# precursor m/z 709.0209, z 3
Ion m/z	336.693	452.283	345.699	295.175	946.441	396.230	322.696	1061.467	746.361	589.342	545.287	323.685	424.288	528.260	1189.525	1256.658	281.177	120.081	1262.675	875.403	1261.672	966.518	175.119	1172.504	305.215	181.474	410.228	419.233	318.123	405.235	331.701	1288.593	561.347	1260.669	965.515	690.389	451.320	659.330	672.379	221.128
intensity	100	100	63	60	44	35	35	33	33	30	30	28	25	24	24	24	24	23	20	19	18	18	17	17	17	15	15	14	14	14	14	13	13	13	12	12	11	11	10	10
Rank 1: (+304.21)-FHTFVQDAESNPLC(+57.02)R (secure, 99%)
Formula: C87[13C]7H142N24[15N]2O28S; Monoisotopic mass: 2124.0383 Da; Precursor error: +1.2 ppm; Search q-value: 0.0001; Source protein: Rho guanine nucleotide exchange factor 12 (Arhgef12, Q8R4H2); Location: 908-922; Organism: Mus musculus
Explained peaks: 120.081 (Imm-F), 175.119 (y1), 295.175 (b2^2+), 305.215 (tag ion), 318.123 (y2-NH3), 336.693 (b3-H2O^2+), 345.699 (b3^2+), 410.228 (b4-H2O^2+), 419.233 (b4^2+), 424.288 (a1), 452.283 (b1), 528.260 (y4-NH3), 545.287 (y4), 561.347 (a2), 589.342 (b2), 659.330 (y5), 672.379 (b3-H2O), 690.389 (b3), 746.361 (y6), 875.403 (y7), 946.441 (y8), 1061.467 (y9), 1172.504 (y10-NH3), 1189.525 (y10), 1288.593 (y11)

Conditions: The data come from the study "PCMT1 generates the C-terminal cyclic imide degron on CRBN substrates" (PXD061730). Organisms in this study: Homo sapiens and Mus musculus. Digestion: trypsin. These are HCD spectra acquired on Orbitrap Eclipse.